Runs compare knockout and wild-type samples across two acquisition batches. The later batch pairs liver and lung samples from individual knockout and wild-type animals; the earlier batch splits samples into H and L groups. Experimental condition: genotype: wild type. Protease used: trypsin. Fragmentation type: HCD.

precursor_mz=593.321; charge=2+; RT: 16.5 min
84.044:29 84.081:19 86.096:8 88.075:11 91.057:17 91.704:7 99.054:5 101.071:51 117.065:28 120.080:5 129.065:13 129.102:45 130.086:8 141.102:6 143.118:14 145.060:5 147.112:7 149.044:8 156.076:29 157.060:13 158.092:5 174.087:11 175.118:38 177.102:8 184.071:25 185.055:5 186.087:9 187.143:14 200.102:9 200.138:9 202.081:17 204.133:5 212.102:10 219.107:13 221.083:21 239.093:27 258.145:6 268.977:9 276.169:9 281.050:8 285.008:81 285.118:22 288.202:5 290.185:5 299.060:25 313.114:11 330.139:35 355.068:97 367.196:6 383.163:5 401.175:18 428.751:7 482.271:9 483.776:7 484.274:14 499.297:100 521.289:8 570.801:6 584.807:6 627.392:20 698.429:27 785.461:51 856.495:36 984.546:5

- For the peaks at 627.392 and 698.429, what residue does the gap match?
  The difference is 71.037, which corresponds to alanine (A), residue mass 71.037.

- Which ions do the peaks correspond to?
  imm Q-NH3 = 84.044, imm K-NH3 = 84.081, imm L/I = 86.096, imm Q = 101.071, a1 = 117.065, b1 = 145.060, y1-NH3 = 158.092, a2 = 174.087, y1 = 175.118, b2-H2O = 184.071, int GQ = 186.087, int QA = 200.102, int AK = 200.138, b2 = 202.081, int PN = 212.102, y2 = 288.202, b3-NH3 = 313.114, b3 = 330.139, b4-H2O = 383.163, b4 = 401.175, y8++ = 428.751, y4-NH3 = 482.271, y9-H2O++ = 483.776, y4 = 499.297, y10++ = 521.289, parent-NH3++ = 584.807, y5 = 627.392, y6 = 698.429, y7 = 785.461, y8 = 856.495, y9 = 984.546

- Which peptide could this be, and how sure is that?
  (cam)-SGQASAKPNLR
ID confidence: highly likely
Next best: -